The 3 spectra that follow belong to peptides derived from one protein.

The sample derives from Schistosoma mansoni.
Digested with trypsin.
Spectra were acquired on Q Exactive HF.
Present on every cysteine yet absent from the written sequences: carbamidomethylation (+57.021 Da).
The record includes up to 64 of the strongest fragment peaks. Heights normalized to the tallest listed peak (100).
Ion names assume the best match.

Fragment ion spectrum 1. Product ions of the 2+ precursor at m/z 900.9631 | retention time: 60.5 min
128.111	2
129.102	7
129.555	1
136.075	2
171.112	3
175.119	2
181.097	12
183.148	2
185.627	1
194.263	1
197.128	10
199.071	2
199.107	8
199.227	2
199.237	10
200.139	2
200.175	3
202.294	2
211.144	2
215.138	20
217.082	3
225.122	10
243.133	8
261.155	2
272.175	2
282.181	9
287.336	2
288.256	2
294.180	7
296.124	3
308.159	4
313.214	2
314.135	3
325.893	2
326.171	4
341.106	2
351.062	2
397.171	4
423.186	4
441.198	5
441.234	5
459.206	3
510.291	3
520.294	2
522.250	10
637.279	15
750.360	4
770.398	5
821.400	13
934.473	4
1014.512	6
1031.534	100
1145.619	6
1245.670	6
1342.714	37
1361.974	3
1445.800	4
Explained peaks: y2 = 261.16, y5 = 522.25, y6 = 637.28, y7 = 750.36, y8 = 821.40, y9 = 934.47, y10 = 1031.53, y12 = 1245.67, y13 = 1342.71, b2 = 243.13, b4 = 459.21, b7 = 770.40, y1-H2O = 129.10, y10-NH3 = 1014.51, b2-H2O = 225.12, b3-H2O = 326.17, b4-H2O = 441.20, a2 = 215.14, internal PT-CO = 171.11, internal PT-H2O = 181.10, internal LP-CO = 183.15, internal TD-H2O = 199.07, internal PT = 199.11, internal LP = 211.14, internal TD = 217.08, internal PIA = 282.18, internal TDP-H2O = 296.12, internal TDP = 314.14, internal PIAID = 510.29
Candidates, best first:
- ELTDPTLPIAIDSSSNK: 0.99

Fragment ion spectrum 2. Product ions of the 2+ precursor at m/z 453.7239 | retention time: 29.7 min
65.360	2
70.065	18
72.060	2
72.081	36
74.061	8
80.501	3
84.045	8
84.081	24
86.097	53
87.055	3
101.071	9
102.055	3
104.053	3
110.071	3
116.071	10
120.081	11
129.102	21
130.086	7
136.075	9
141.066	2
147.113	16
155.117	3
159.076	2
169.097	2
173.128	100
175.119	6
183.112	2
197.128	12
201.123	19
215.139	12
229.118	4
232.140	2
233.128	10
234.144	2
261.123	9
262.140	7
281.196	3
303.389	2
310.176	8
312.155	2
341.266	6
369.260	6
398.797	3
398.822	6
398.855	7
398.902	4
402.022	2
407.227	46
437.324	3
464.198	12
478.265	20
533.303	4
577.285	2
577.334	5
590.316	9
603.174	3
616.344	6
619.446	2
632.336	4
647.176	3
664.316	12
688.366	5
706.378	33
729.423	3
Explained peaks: y1 = 147.11, y2 = 262.14, y4 = 464.20, y5 = 577.29, y6 = 664.32, y1-H2O = 129.10, y1-NH3 = 130.09, b3-H2O = 312.16, a1 = 102.06, a2 = 215.14, imm. E-H2O = 84.05, imm. K-NH3 = 84.08, imm. L/I = 86.10
Candidates, best first:
- EISLSDDK: 0.98

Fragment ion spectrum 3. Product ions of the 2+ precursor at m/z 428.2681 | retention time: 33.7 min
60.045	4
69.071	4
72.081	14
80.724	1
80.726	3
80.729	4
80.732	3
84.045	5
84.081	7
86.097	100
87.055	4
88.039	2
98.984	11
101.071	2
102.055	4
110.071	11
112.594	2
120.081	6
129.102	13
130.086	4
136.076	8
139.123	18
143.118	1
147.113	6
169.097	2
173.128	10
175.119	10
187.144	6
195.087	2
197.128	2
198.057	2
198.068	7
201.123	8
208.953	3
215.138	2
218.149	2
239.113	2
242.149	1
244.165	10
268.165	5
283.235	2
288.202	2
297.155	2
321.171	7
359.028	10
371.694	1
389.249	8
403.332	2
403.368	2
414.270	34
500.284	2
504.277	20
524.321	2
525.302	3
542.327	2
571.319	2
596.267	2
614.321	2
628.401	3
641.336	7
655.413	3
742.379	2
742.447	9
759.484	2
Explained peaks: y1 = 147.11, y4 = 414.27, y5 = 542.33, y6 = 655.41, y7 = 742.45, b2 = 201.12, y1-H2O = 129.10, y1-NH3 = 130.09, y5-NH3 = 525.30, a2 = 173.13, internal PA = 169.10, internal IQ = 242.15, internal PAV = 268.17, internal QPA = 297.16, imm. S = 60.05, imm. V = 72.08, imm. Q-NH3 = 84.05, imm. K-NH3 = 84.08, imm. L/I = 86.10, imm. Q = 101.07
Candidates, best first:
- ISIQPAVK: 0.99

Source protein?
Ge1_WD40 domain-containing protein (A0A3Q0KLN6).